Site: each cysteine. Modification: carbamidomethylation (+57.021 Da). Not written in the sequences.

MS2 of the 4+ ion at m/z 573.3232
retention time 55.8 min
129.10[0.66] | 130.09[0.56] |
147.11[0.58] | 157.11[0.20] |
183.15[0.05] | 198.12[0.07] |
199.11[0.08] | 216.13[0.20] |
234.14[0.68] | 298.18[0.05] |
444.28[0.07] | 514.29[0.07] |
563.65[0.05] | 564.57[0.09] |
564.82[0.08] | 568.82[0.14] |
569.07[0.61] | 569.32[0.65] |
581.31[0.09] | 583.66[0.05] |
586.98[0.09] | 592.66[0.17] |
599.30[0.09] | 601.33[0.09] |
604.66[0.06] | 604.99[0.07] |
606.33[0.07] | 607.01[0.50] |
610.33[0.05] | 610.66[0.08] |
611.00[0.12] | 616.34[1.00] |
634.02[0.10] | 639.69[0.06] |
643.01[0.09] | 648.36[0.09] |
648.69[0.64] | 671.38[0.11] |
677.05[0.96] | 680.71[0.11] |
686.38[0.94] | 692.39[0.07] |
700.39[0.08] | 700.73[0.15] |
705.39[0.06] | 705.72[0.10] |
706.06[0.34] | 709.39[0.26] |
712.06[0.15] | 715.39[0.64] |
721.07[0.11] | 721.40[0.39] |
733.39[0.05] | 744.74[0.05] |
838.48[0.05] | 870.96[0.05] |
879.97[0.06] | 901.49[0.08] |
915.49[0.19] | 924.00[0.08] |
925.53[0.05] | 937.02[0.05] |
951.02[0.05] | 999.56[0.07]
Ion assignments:
129.10 → y1-H2O
130.09 → y1-NH3
147.11 → y1
216.13 → y2-H2O
234.14 → y2
298.18 → PLS internal
444.28 → y4
563.65 → b14³⁺
568.82 → p-H2O⁴⁺
569.07 → p-NH3⁴⁺
569.32 → p-NH3⁴⁺ 13C
592.66 → b15³⁺
599.30 → b5
616.34 → b16³⁺
648.69 → b17³⁺
686.38 → b18³⁺
712.06 → y19³⁺
715.39 → b19³⁺
733.39 → y7
879.97 → b15-NH3²⁺
915.49 → b16-NH3²⁺
924.00 → b16²⁺
925.53 → y17²⁺
Hits:
#1 RHFSAPSHIRRVLMSAPLSK (prob. 99%)
Chemical formula: C101H168N34O25S | Theoretical neutral mass: 2289.2641 Da | Mass error: -0.2 ppm | Share of listed intensity explained: 61% | Bond coverage: 10 of 19 | Source protein: 60S ribosomal protein L26 (LOC113505833, A0A7E5WUF4) | Protein's organism: Trichoplusia ni | Neutral mass: 2289.264 Da | Residues whose order the peaks leave open: H2-F3, S4-A5, P6-L13

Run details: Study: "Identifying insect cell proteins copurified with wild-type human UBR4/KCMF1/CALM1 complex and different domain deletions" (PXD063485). Taxon: Trichoplusia ni. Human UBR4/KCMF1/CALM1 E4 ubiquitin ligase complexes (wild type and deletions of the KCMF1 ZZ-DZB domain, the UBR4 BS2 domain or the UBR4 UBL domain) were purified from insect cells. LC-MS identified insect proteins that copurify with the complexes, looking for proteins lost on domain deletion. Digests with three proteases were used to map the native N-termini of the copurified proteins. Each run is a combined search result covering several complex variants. The sample: strain: High Five cells; material: purified recombinant human UBR4/KCMF1/CALM1 complex with copurified insect proteins; extract: HisTrap affinity and size-exclusion purification. Proteins were subjected to digestion with trypsin. Peptides were fragmented with HCD and the spectra were recorded on Orbitrap Exploris 480.